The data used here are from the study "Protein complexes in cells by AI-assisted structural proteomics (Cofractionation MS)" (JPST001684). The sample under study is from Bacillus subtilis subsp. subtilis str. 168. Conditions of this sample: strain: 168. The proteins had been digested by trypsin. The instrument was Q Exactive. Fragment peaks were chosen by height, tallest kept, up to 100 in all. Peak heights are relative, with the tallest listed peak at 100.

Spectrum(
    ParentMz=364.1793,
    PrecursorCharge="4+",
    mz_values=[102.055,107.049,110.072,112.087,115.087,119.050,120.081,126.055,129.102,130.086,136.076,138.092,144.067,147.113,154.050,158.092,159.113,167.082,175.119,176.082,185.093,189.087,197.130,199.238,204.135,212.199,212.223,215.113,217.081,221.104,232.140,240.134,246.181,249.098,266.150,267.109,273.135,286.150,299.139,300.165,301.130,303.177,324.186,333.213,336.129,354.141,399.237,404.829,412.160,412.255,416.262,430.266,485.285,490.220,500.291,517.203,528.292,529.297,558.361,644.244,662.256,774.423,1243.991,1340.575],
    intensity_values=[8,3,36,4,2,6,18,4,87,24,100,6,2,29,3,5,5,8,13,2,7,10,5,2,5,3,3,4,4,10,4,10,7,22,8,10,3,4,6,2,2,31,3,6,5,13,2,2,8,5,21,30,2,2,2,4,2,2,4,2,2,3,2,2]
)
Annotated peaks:
m/z 147.113: y1 +K
m/z 246.181: y2 +V
m/z 333.213: y3 +S
m/z 430.266: y4 +P
m/z 558.361: y5 +K
m/z 217.081: b2 +SE
m/z 354.141: b3 +H
m/z 517.203: b4 +Y
m/z 129.102: y1-H2O
m/z 130.086: y1-NH3
m/z 412.255: y4-H2O
m/z 336.129: b3-H2O
m/z 662.256: b5-H2O
m/z 189.087: a2
m/z 167.082: internal-PS-H2O
m/z 185.093: internal-PS
m/z 249.098: internal-EH-H2O
m/z 267.109: internal-EH
m/z 273.135: internal-HY-CO
m/z 301.130: internal-HY
m/z 102.055: immonium E
m/z 110.072: immonium H
m/z 136.076: immonium Y
Leading candidate: SEHYYSEKPSVK [0.99]
Modified residues: none | Elemental formula: C65H96N16O22 | Calculated mass: 1452.6885 Da | Mass error: -0.3 ppm | Intensity explained: 65% | Backbone bonds with an ion: 8 of 11 | Protein: Uncharacterized protein YbxB (ybxB, P37872) | Species: Bacillus subtilis | Measured neutral mass: 1452.688 Da | Residues the ladder does not order: S1-E2, Y5-E7